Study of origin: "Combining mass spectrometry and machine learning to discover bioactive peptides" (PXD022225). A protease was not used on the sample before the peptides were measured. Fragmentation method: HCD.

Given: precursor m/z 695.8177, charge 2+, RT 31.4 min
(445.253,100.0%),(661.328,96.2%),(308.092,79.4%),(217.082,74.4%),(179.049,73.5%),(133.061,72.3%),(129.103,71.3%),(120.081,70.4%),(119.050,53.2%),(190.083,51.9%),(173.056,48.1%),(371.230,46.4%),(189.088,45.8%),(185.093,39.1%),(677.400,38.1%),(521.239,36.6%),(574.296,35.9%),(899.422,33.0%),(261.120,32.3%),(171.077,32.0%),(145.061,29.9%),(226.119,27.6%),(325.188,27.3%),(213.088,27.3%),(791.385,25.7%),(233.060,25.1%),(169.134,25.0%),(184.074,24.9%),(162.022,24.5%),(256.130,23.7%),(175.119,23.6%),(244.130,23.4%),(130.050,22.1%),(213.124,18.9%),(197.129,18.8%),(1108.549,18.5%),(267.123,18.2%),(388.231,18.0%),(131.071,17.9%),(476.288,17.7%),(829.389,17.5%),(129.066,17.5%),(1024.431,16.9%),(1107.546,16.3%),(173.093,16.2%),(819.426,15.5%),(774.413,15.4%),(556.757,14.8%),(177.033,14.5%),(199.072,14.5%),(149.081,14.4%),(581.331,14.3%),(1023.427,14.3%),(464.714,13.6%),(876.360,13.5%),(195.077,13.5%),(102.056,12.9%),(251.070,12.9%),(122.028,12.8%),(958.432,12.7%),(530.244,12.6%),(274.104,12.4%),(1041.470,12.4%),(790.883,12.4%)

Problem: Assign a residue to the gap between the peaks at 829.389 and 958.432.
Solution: The gap equals 129.043 and corresponds to glutamate (E), which has a residue mass of 129.043.

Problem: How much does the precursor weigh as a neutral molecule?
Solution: It is 1389.621 Da, since (m/z − 1.00728) × 2 gives that value.

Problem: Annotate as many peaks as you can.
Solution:
  102.056 Imm-E
  133.061 y1
  173.056 y2-NH3
  185.093 b2
  190.083 y2
  256.130 b3
  261.120 y3
  521.239 b11-H2O^2
  530.244 b11^2
  556.757 b12-H2O^2
  829.389 b9
  958.432 b10
  1041.470 b11-H2O

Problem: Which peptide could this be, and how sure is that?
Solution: [Acetyl]-AAAKDGCGLETAAGN [near certain, 99%]

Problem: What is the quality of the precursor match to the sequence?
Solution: With a calculated m/z of 695.8170, the error comes to +1.0 ppm.

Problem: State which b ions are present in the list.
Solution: b2, b3, b9, b10 and b11.

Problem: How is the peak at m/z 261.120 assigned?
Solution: For m/z 261.120, the assignment is y3: the last 3 residues (AGN), charge 1+.